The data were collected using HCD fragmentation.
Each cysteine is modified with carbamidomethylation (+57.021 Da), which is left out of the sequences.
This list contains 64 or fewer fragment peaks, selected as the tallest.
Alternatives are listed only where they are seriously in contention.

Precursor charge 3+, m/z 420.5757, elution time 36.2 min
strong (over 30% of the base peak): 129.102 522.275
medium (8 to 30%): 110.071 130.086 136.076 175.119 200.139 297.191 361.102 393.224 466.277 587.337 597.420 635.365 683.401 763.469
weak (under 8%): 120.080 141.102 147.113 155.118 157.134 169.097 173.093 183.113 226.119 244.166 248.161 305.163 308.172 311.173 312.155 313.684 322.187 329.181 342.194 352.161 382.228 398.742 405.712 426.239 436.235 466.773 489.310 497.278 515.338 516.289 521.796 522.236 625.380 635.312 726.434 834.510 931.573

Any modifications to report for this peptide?
The answer is no.

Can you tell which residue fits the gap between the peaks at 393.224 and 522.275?
A residue mass of 129.043, that of glutamate (E), matches the observed gap of 129.051.

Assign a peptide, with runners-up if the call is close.
#1 KAEPAKIEAFR | confident, 99%

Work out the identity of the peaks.
522.275 y4; 393.224 y3; 466.277 y8++; 175.119 y1; 297.191 PAK internal; 200.139 b2; 497.278 b5; 120.080 immonium F; 329.181 b3; 322.187 y2; 183.113 b2-NH3; 382.228 y6++; 521.796 y9-H2O++; 312.155 b3-NH3; 311.173 b3-H2O; 305.163 y2-NH3; 426.239 b4